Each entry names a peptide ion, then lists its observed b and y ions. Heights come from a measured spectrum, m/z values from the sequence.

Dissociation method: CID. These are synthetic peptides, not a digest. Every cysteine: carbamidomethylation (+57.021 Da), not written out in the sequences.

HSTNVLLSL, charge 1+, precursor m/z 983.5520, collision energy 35
326.146	1 b3
332.218	1 y3
440.189	5 b4
445.302	1 y4
539.257	23 b5
544.370	1 y5
652.341	40 b6
658.413	1 y6
759.461	1 y7
765.425	100 b7
846.493	1 y8
852.457	52 b8

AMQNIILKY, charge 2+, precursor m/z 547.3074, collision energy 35
182.081	44 y1
203.085	6 b2
310.176	67 y2
325.218	1 y5(2+)
331.143	6 b3
382.239	1 y6(2+)
423.260	29 y3
445.186	6 b4
446.269	32 y7(2+)
456.770	22 b8(2+)
511.789	6 y8(2+)
536.344	28 y4
558.270	51 b5
649.428	5 y5
671.354	41 b6
763.471	19 y6
784.439	100 b7
891.530	29 y7
912.534	71 b8
1022.570	1 y8

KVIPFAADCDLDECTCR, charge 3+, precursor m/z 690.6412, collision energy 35
228.171	1 b2
293.192	1 b5(2+)
298.618	3 y4(2+)
328.710	1 b6(2+)
335.150	9 y2
341.255	35 b3
363.139	3 y5(2+)
364.229	1 b7(2+)
420.652	4 y6(2+)
436.197	16 y3
438.307	1 b4
477.194	6 y7(2+)
534.708	3 y8(2+)
559.271	15 b10(2+)
585.376	9 b5
596.228	26 y4
614.723	10 y9(2+)
615.813	32 b11(2+)
656.413	13 b6
672.237	28 y10(2+)
673.326	27 b12(2+)
707.755	9 y11(2+)
725.271	22 y5
727.450	19 b7
737.848	25 b13(2+)
743.274	8 y12(2+)
816.808	2 y13(2+)
817.863	13 b14(2+)
840.297	39 y6
842.477	14 b8
865.334	100 y14(2+)
868.387	11 b15(2+)
921.876	5 y15(2+)
948.402	8 b16(2+)
953.382	11 y7
971.411	1 y16(2+)
1002.508	1 b9
1068.408	5 y8
1117.535	6 b10
1228.439	1 y9
1230.619	6 b11
1343.466	2 y10
1345.646	3 b12
1474.688	1 b13

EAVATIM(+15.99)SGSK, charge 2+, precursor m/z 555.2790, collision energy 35
201.087	18 b2
234.145	6 y2
263.121	1 y5(2+)
291.166	5 y3
300.155	21 b3
319.663	3 y6(2+)
370.186	4 y7(2+)
371.193	9 b4
378.198	32 y4
405.705	19 y8(2+)
455.239	77 y9(2+)
472.240	11 b5
490.758	20 y10(2+)
525.234	70 y5
585.324	7 b6
638.318	84 y6
732.360	6 b7
739.365	100 y7
810.403	95 y8
819.392	3 b8
876.413	10 b9
909.471	20 y9
963.445	16 b10
980.508	10 y10

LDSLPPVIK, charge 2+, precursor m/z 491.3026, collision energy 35
147.113	1 y1
229.118	20 b2
260.197	2 y2
277.189	2 y5(2+)
316.150	7 b3
359.265	1 y3
377.247	3 y7(2+)
429.234	19 b4
434.761	1 y8(2+)
456.318	1 y4
526.287	1 b5
553.371	100 y5
623.340	1 b6
666.455	6 y6
722.408	5 b7
753.487	48 y7
835.492	3 b8
868.514	4 y8

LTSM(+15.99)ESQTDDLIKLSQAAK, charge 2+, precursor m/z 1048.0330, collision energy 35
302.171	2 b3
417.246	10 y4
449.206	7 b4
486.316	7 y9(2+)
504.278	54 y5
543.830	9 y10(2+)
578.249	10 b5
601.343	16 y11(2+)
617.362	57 y6
651.867	17 y12(2+)
665.281	9 b6
745.457	97 y7
759.412	40 y14(2+)
793.340	15 b7
796.398	13 b14(2+)
823.933	21 y15(2+)
858.541	36 y8
894.387	12 b8
897.451	33 y16(2+)
903.943	12 b16(2+)
939.462	10 b17(2+)
971.625	69 y9
974.980	14 b18(2+)
991.491	63 y18(2+)
1009.414	80 b9
1086.652	100 y10
1124.441	28 b10
1201.679	45 y11
1237.525	9 b11
1302.726	94 y12
1350.609	17 b12
1430.785	17 y13
1478.704	14 b13
1517.817	32 y14
1591.788	27 b14
1678.820	4 b15
1793.895	6 y16
1806.879	2 b16
1880.927	2 y17
1948.953	2 b18

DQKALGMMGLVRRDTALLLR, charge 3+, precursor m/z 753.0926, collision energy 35
222.116	2 b4(2+)
244.093	8 b2
288.203	9 y2
293.208	4 y5(2+)
307.169	1 b6(2+)
343.732	4 y6(2+)
372.188	6 b3
401.245	8 y7(2+)
401.287	8 y3
438.209	4 b8(2+)
443.225	20 b4
466.720	5 b9(2+)
479.296	13 y8(2+)
514.371	9 y4
523.262	3 b10(2+)
556.309	12 b5
557.346	12 y9(2+)
572.796	17 b11(2+)
585.408	14 y5
613.330	14 b6
663.422	48 y11(2+)
686.456	100 y6
691.933	30 y12(2+)
728.897	78 b13(2+)
744.371	66 b7
757.453	8 y13(2+)
786.411	89 b14(2+)
801.483	44 y7
822.974	30 y14(2+)
851.484	65 y15(2+)
872.453	25 b16(2+)
875.411	14 b8
908.026	46 y16(2+)
928.995	25 b17(2+)
932.433	18 b9
943.545	97 y17(2+)
957.584	15 y8
985.537	42 b18(2+)
1007.592	50 y18(2+)
1042.079	89 b19(2+)
1045.517	9 b10
1071.622	2 y19(2+)
1113.685	4 y9
1144.585	4 b11
1212.754	1 y10
1300.686	2 b12
1382.859	1 y12
1513.900	1 y13
1701.961	1 y15

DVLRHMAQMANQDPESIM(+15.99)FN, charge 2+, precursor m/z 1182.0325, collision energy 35
427.165	8 y3
484.288	5 b4
540.249	2 y4
577.284	1 b10(2+)
621.347	4 b5
627.281	4 y5
634.305	1 b11(2+)
698.335	3 b12(2+)
752.387	10 b6
755.848	10 b13(2+)
756.323	10 y6
804.375	1 b14(2+)
823.424	11 b7
853.376	66 y7
868.896	6 b15(2+)
912.412	8 b16(2+)
940.392	2 y16(2+)
951.483	25 b8
968.403	100 y8
968.954	39 b17(2+)
1018.443	3 y17(2+)
1042.472	29 b18(2+)
1074.985	5 y18(2+)
1082.523	15 b9
1096.462	5 y9
1116.006	54 b19(2+)
1124.519	19 y19(2+)
1153.561	22 b10

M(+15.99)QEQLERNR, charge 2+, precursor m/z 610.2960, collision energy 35
175.119	6 y1
276.101	12 b2
289.162	13 y2
344.198	1 y5(2+)
405.144	19 b3
408.228	89 y6(2+)
445.263	69 y3
466.219	18 b7(2+)
472.749	40 y7(2+)
523.240	22 b8(2+)
533.202	100 b4
536.778	41 y8(2+)
574.306	35 y4
646.286	14 b5
687.390	10 y5
775.329	32 b6
815.448	17 y6
931.430	15 b7
944.491	14 y7
1045.473	25 b8

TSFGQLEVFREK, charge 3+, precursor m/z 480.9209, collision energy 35
138.581	1 y2(2+)
147.113	1 y1
189.087	11 b2
216.632	1 y3(2+)
276.155	1 y2
290.166	1 y4(2+)
336.155	1 b3
339.700	2 y5(2+)
393.177	1 b4
404.222	1 y6(2+)
432.257	1 y3
460.764	100 y7(2+)
521.235	1 b5
524.793	1 y8(2+)
553.304	18 y9(2+)
579.325	1 y4
583.304	1 b10(2+)
634.320	1 b6
647.825	1 b11(2+)
670.354	22 y11(2+)
678.393	1 y5
763.362	1 b7
807.436	1 y6
862.430	1 b8
920.520	1 y7
1009.499	1 b9
1048.579	1 y8

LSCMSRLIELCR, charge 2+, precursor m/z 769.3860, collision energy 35
335.150	10 y2
361.154	5 b3
368.167	1 b6(2+)
402.226	1 y6(2+)
448.234	73 y3
480.276	7 y7(2+)
481.252	3 b8(2+)
492.194	4 b4
545.773	6 b9(2+)
577.276	32 y4
579.227	9 b5
589.313	9 y9(2+)
602.315	4 b10(2+)
669.328	9 y10(2+)
690.360	39 y5
712.844	44 y11(2+)
735.328	22 b6
803.444	37 y6
848.412	13 b7
959.545	4 y7
961.496	29 b8
1046.578	5 y8
1090.538	100 b9
1177.618	1 y9
1203.622	28 b10
1337.649	1 y10
1363.653	19 b11